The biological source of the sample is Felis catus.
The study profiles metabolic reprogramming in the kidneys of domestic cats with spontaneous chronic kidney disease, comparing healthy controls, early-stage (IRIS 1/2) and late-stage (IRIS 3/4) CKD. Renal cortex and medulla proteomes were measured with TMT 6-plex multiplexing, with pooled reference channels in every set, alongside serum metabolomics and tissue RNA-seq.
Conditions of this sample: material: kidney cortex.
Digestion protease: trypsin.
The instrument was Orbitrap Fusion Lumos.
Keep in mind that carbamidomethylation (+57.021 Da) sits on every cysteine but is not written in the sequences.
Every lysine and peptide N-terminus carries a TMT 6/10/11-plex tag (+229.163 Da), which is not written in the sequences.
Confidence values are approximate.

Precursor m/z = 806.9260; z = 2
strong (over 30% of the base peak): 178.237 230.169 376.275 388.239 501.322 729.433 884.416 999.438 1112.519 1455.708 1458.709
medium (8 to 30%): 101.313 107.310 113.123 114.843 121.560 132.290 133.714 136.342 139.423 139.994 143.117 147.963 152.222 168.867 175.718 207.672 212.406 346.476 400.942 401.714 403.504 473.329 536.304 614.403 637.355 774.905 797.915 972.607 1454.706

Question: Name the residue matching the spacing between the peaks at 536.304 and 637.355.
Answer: A residue mass of 101.048, that of threonine (T), matches the observed gap of 101.051.

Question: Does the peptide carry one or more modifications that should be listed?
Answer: Modifications to report: none.

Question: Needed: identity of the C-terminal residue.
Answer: Lysine, written K.

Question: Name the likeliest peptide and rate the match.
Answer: GTILDCSTCK
Conf.: high

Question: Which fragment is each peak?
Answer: y1 (376.275); y2 (536.304); y3 (637.355); y5 (884.416); y6 (999.438); y7 (1112.519); b2 (388.239); b3 (501.322); b4 (614.403); b5 (729.433); a3 (473.329); precursor-H2O^2+ (797.915); whole tag (230.169)

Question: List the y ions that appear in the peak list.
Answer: y1, y2, y3, y5, y6 and y7.

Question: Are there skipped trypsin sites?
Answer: No site was missed.